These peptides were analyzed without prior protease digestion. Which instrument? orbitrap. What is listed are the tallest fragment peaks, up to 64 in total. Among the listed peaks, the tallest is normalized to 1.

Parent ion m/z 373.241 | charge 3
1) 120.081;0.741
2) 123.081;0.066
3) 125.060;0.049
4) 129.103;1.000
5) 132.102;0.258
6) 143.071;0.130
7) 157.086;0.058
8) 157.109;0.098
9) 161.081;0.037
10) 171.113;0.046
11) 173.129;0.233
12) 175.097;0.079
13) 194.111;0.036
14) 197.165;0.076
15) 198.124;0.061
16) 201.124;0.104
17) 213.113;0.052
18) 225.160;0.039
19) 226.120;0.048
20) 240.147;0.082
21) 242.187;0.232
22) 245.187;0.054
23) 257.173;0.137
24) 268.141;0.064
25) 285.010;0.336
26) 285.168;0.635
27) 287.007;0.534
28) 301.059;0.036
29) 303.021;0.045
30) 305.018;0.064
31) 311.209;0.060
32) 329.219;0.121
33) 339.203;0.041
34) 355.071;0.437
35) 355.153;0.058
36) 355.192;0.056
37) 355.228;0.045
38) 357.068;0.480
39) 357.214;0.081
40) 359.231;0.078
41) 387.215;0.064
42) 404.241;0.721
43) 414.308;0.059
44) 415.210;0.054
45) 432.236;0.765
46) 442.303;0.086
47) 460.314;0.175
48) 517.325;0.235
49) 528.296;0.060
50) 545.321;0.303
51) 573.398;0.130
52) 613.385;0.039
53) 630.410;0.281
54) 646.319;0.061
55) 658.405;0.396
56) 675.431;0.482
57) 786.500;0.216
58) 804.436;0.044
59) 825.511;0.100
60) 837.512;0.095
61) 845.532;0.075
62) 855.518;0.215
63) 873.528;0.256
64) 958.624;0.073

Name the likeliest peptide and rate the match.
1) RQFLLKSLI, 0.99

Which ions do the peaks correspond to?
immonium F at 120.081; y1+ at 132.102; internal-SL-CO at 173.129; internal-SL at 201.124; internal-LK at 242.187; y2+ at 245.187; a2+ at 257.173; b2-NH3+ at 268.141; b2+ at 285.168; internal-LKS-H2O at 311.209; internal-LKS at 329.219; a3+ at 404.241; b3-NH3+ at 415.210; b3+ at 432.236; y4-H2O+ at 442.303; y4+ at 460.314; a4+ at 517.325; b4-NH3+ at 528.296; b4+ at 545.321; y5+ at 573.398; a5+ at 630.410; b5+ at 658.405; b6+ at 786.500; a7+ at 845.532; b7-H2O+ at 855.518; b7+ at 873.528

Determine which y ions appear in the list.
y1, y2, y4 and y5.